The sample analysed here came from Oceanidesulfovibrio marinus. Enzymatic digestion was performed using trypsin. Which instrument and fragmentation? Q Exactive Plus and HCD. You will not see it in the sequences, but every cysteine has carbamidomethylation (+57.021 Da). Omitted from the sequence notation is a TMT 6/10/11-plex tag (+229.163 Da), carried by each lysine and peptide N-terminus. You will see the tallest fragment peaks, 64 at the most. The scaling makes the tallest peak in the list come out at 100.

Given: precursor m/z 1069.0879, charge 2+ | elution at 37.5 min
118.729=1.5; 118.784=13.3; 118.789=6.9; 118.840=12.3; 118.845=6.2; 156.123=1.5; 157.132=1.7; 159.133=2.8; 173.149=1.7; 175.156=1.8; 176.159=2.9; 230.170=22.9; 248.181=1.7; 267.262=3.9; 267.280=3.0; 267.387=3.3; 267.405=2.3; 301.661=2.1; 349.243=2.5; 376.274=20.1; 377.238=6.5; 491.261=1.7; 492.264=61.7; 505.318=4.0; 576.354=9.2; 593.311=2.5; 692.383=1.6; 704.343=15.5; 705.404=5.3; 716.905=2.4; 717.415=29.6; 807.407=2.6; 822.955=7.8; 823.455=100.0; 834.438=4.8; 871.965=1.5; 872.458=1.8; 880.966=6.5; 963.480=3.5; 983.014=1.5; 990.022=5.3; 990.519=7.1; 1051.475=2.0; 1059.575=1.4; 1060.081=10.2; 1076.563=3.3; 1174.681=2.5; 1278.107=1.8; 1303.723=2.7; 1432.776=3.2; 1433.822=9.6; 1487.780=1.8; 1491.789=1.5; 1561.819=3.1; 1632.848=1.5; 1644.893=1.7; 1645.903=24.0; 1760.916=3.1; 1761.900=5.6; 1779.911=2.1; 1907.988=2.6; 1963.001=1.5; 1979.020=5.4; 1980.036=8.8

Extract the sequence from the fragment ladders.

Precursor: m/z 1069.0879; charge: 2+; neutral mass: 2136.161 Da.

y series from the C-terminal end, starting value H2O + H+ (19.018):
y1 376.274: +357.256 = K(+229.16)
y2 505.318: +129.044 = E
y3 576.354: +71.036 = A
y5 834.438: +258.084 = a gap consistent with E + E
y6 963.480: +129.042 = E
y7 1076.563: +113.083 = L/I
y8 1433.822: +357.259 = K(+229.16)
y10 1645.903: +212.081 = perhaps D + P (order unknown)
y11 1760.916: +115.013 = D
MH+ - last y ion: 376.25 = F with the terminal +229.16

Beginning at a proton (1.007), read the b ions from the N-terminus:
b1 377.238: +376.231 = F with the terminal +229.16
b2 492.264: +115.026 = D
b4 704.343: +212.079 = perhaps D + P (order unknown)
b6 1174.681: +470.338 = perhaps K(+229.16) + L/I (order unknown)
b7 1303.723: +129.042 = E
b8 1432.776: +129.053 = E
b9 1561.819: +129.043 = E
b10 1632.848: +71.029 = A
b11 1761.900: +129.052 = E
Step from the last b ion to MH+ less water: 357.26 = K(+229.16)

Putting the steps together: FD(212.079 Da)KLEEEAEK. This is not a full sequence. Each L may be isoleucine.

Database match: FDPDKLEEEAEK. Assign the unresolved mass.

The gap of 212.079 is PD, calculated 212.080.
Its calculated mass is 2136.156 Da, and the precursor gives 2136.161.

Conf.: 0.99
Annotation: y1+ 376.27, y2+ 505.32, y3+ 576.35, y5+ 834.44, y6+ 963.48, y7+ 1076.56, y8+ 1433.82, y8++ 717.42, y10+ 1645.90, y10++ 823.46, y11+ 1760.92, y11++ 880.97, b1+ 377.24, b2+ 492.26, b4+ 704.34, b6+ 1174.68, b7+ 1303.72, b8+ 1432.78, b9+ 1561.82, b10+ 1632.85, b11+ 1761.90, y11-H2O++ 871.97, a1+ 349.24, precursor-H2O++ 1060.08, intact tag 230.17